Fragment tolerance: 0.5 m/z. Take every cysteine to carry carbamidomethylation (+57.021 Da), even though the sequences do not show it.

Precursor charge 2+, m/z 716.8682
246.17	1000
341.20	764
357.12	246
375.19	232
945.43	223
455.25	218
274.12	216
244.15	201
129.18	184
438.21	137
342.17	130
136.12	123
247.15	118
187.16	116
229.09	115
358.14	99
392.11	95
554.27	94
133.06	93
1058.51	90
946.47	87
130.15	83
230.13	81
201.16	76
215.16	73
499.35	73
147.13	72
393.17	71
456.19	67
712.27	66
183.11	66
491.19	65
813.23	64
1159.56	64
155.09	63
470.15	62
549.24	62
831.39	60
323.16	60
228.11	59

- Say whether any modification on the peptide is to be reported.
  The answer is no.

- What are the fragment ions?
  147.13,y1 +K
244.15,y2 +P
341.20,y3 +P
455.25,y4 +N
554.27,y5 +V
831.39,y7 +NY
945.43,y8 +N
1058.51,y9 +I
1159.56,y10 +T
274.12,b2 +CI
375.19,b3 +T
129.18,y1-H2O
323.16,y3-H2O
438.21,y4-NH3
357.12,b3-H2O
470.15,b4-H2O
133.06,a1
246.17,a2
136.12,imm Y
456.19,y4 isotope
946.47,y8 isotope

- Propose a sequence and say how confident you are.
  CITINNYVNPPK
Posterior probability: 99%
Other contenders: none found

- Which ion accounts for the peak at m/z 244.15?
  The identity of the m/z 244.15 peak is y2: the last 2 residues (PK), charge 1+.

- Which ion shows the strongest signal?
  m/z 246.17 is labelled a2, which refers to the first 2 residues (CI), charge 1+, minus CO.

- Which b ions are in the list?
  b2 and b3.